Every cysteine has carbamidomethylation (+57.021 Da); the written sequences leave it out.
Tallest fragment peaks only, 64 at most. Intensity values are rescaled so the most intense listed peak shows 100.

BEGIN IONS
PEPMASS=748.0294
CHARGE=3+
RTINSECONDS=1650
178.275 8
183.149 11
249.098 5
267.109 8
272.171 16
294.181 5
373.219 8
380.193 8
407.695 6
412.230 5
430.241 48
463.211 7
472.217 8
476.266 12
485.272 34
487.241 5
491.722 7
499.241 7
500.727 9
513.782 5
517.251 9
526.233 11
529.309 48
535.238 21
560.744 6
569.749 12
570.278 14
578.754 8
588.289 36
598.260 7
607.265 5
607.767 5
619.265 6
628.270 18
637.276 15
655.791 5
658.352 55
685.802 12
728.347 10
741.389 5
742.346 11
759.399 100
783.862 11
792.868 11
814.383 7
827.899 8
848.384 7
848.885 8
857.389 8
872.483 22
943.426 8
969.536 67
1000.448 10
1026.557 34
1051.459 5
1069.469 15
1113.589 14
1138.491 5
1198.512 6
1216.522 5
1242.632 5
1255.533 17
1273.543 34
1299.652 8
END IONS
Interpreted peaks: -
Best candidate: unknown
Measured neutral mass: 2241.066 Da

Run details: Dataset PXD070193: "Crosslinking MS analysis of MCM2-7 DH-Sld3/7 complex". Species of origin: Saccharomyces cerevisiae. Sample conditions: run type: fraction series; material: purified MCM2-7 double hexamer-Sld3/Sld7 protein complex; treatment: BS3 crosslinking; dose: 5 mM BS3; extract: tryptic peptides, size exclusion enriched crosslinked peptides; fraction: SEC fraction 8. Protease for the digest: trypsin. The peptides were measured on Orbitrap Fusion Lumos.